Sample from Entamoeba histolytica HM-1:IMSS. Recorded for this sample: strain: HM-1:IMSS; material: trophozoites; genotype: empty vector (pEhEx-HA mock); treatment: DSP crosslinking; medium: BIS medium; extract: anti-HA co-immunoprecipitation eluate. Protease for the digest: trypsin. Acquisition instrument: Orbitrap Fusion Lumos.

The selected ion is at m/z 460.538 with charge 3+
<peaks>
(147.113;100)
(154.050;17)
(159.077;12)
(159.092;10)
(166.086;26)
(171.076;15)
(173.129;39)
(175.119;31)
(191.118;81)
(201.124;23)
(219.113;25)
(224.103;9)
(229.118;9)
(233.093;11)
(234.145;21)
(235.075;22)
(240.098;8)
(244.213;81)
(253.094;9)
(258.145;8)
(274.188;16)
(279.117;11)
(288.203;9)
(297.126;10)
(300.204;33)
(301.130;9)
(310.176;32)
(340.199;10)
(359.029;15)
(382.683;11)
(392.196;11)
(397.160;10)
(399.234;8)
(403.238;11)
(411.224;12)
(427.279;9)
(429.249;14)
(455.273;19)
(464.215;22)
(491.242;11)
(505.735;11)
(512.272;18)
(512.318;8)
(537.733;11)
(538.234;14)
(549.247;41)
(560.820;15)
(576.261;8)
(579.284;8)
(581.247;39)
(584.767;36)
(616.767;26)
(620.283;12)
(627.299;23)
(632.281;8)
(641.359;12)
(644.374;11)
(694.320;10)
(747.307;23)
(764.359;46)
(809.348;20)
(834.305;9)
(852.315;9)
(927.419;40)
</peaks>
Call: FASM(+15.99)YHDTTYK (near certain)
PTMs: oxidation on M4; Calculated mass: 1378.5864 Da; Bonds covered: 10 of 10; Species: Entamoeba histolytica; Measured neutral mass: 1378.592 Da
Ions assigned: {"y1": 147.113, "a2": 191.118, "b2": 219.113, "y2": 310.176, "y6++": 382.683, "y3": 411.224, "y7++": 464.215, "y8-CH4SO++": 505.735, "y4": 512.272, "y8++": 537.733, "y8++ isotope": 538.234, "y9-CH4SO++": 549.247, "y9++": 581.247, "y10-CH4SO++": 584.767, "y10++": 616.767, "y5": 627.299, "y6": 764.359, "y7": 927.419}